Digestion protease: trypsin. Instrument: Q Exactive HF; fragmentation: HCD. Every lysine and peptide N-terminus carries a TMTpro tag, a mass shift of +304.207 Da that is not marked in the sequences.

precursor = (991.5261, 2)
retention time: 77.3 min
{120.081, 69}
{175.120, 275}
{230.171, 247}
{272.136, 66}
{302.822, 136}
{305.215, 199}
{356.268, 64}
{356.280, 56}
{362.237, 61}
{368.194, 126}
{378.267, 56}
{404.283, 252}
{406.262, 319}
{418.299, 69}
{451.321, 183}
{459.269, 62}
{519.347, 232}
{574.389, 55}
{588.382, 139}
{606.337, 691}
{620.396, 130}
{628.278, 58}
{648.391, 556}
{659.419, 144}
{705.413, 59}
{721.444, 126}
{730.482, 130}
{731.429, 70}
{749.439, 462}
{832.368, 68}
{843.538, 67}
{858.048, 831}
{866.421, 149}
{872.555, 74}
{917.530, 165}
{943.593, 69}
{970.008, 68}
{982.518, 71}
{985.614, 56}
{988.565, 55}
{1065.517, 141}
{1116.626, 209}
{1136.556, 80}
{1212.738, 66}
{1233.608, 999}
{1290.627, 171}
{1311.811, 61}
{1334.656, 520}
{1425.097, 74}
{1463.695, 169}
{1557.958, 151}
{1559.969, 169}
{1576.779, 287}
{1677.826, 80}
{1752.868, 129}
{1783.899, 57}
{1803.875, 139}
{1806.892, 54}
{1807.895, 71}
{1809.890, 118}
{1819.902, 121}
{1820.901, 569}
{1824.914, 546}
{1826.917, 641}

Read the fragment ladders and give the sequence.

The precursor m/z of 991.5261 at charge 2+ translates to a neutral mass of 1981.038 Da.

y ladder, read from the C-terminal end, beginning with water plus a proton (19.018):
y1 175.120: +156.102 = R
y 606.337: +431.217 = an unassigned stretch
y 866.421: +260.084 = possibly E + M
y 1065.517: +199.096 = possibly A + Q
y 1136.556: +71.039 = A
y 1233.608: +97.052 = P
y 1334.656: +101.048 = T
y 1463.695: +129.039 = E
y 1576.779: +113.084 = L/I
How far from the last y ion to MH+? 405.27 = T with the terminal +304.21

Take a proton (1.007) as the start and read the b series from the N-terminus:
b1 406.262: +405.255 = T with the terminal +304.21
b2 519.347: +113.085 = L/I
b3 648.391: +129.044 = E
b4 749.439: +101.048 = T
b6 917.530: +168.091 = possibly A + P
b7 988.565: +71.035 = A
b8 1116.626: +128.061 = Q

That gives TLETPAAQ{260.084}{431.217}R; these steps do not settle the rest. L is written for L/I.

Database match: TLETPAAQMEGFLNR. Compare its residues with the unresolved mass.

260.084: ME, 260.083 by calculation
431.217: GFLN, 431.217 by calculation
The peptide's calculated mass is 1981.026 Da.

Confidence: confident
Peaks accounted for: 120.081 immonium F, 175.120 y1, 272.136 y2-17, 305.215 whole tag, 368.194 PAAQ internal, 378.267 a1, 406.262 b1, 519.347 b2, 606.337 y5, 620.396 a3, 628.278 PAAQME internal, 648.391 b3, 721.444 a4, 731.429 b4-18, 749.439 b4, 866.421 y7, 917.530 b6, 982.518 precursor-18^2, 988.565 b7, 1065.517 y9, 1116.626 b8, 1136.556 y10, 1233.608 y11, 1334.656 y12, 1463.695 y13, 1576.779 y14